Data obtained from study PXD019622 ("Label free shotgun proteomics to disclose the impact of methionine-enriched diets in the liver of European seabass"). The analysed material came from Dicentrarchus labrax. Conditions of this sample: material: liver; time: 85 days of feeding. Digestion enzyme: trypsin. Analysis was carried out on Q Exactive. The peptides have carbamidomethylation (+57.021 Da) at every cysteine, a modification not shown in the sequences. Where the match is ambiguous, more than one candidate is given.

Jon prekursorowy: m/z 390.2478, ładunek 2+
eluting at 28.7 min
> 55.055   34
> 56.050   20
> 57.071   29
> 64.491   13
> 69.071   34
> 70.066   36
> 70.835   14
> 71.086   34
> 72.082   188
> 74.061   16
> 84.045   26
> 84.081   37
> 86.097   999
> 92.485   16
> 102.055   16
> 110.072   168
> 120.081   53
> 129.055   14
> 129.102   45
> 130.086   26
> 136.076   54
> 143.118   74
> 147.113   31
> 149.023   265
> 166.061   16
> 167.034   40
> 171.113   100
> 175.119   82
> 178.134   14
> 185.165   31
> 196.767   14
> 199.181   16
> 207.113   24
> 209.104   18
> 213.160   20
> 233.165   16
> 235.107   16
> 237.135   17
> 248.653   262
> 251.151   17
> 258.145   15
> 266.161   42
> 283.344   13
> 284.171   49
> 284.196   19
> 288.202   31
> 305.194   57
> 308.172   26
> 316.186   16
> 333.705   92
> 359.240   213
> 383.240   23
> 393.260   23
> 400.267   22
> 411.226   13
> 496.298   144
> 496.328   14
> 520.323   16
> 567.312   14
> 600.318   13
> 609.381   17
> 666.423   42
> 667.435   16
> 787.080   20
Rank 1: LGLHALR (confidence 0.98)
PTMs: none | Monoisotopic mass: 778.4814 Da | Bond coverage: 6 of 6 | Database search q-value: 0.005
Peak labels:
- 86.10: immonium L/I
- 110.07: immonium H
- 143.12: a(2)
- 171.11: b(2)
- 175.12: y(1)
- 209.10: internal HA
- 248.65: y(4)^2
- 251.15: internal LH
- 284.20: b(3)
- 288.20: y(2)
- 305.19: y(5)^2
- 308.17: internal GLH
- 333.71: y(6)^2
- 359.24: y(3)
- 496.30: y(4)
- 609.38: y(5)